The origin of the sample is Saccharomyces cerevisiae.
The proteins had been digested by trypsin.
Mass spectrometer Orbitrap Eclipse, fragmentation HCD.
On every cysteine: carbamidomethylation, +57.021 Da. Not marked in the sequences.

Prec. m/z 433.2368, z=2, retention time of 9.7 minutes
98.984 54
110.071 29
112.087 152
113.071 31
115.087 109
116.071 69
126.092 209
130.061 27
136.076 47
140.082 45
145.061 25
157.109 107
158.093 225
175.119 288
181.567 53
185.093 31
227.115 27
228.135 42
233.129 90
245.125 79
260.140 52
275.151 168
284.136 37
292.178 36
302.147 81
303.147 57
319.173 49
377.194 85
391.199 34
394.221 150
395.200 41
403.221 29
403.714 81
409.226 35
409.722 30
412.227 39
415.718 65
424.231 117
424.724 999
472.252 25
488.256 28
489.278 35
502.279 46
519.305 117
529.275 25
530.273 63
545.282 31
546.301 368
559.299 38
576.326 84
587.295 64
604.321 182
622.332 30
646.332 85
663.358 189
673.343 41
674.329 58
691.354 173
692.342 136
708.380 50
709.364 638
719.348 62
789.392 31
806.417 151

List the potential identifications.
RYGK(+42.01)GSR
Certainty: 99%

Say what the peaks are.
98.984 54 ?
110.071 29 ?
112.087 152 imm R-17
113.071 31 ?
115.087 109 ?
116.071 69 ?
126.092 209 imm K(ac)-17
130.061 27 ?
136.076 47 imm Y
140.082 45 ?
145.061 25 int. GS
157.109 107 y1-18
158.093 225 y1-17
175.119 288 y1
181.567 53 ?
185.093 31 ?
227.115 27 ?
228.135 42 int. GK(+42.01)
233.129 90 ?
245.125 79 y2-17
260.140 52 ?
275.151 168 ?
284.136 37 ?
292.178 36 a2
302.147 81 y3-17
303.147 57 b2-17
319.173 49 y3
377.194 85 b3
391.199 34 int. YGK(+42.01)
394.221 150 ?
395.200 41 ?
403.221 29 ?
403.714 81 ?
409.226 35 ?
409.722 30 ?
412.227 39 ?
415.718 65 ?
424.231 117 parent-18^2+
424.724 999 parent-17^2+
472.252 25 y4-17
488.256 28 ?
489.278 35 y4
502.279 46 ?
519.305 117 ?
529.275 25 y5-17
530.273 63 b4-17
545.282 31 ?
546.301 368 y5
559.299 38 ?
576.326 84 a5
587.295 64 b5-17
604.321 182 b5
622.332 30 ?
646.332 85 ?
663.358 189 a6
673.343 41 b6-18
674.329 58 b6-17
691.354 173 b6
692.342 136 y6-17
708.380 50 ?
709.364 638 y6
719.348 62 ?
789.392 31 ?
806.417 151 ?